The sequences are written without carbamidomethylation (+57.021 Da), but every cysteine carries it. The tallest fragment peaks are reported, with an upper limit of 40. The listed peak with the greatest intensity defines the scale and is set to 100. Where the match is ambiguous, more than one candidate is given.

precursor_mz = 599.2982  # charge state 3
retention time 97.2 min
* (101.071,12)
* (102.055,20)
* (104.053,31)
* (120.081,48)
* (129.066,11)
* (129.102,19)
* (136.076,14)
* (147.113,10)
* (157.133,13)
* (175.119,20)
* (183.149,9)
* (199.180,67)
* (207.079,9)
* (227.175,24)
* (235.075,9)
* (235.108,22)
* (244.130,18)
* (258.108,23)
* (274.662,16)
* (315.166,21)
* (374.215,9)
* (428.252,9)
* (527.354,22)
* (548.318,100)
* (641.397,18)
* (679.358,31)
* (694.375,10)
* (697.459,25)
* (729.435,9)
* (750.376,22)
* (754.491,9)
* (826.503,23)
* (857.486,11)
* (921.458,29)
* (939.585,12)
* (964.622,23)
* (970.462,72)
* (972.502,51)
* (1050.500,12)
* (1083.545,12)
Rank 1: SGVAINGFEGGQMPIYR
Match confidence: 0.99
Next best: n/a
PTMs: none | Calculated mass: 1794.8723 Da | Precursor error: +0.3 ppm | Observed mass: 1794.873 Da
Marked peaks: imm Q = 101.071 | imm E = 102.055 | imm M = 104.053 | imm F = 120.081 | imm Y = 136.076 | y_1 = 175.119 | b_3 = 244.130 | y_4 2+ = 274.662 | b_4 = 315.166 | b_5 = 428.252 | y_4 = 548.318 | y_5 = 679.358 | y_8 = 921.458 | y_9 = 1050.500
Probably mixed in: AGELEGIPLGIK [z=2] - b_2 = 129.066 | y_1 = 147.113 | b_3 = 258.108 | y_5 = 527.354 | y_7 = 697.459 | y_8 = 826.503 | y_9 = 939.585

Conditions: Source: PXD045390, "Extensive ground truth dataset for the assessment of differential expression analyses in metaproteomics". Protease for the digest: trypsin. These are HCD spectra acquired on Orbitrap Exploris 480.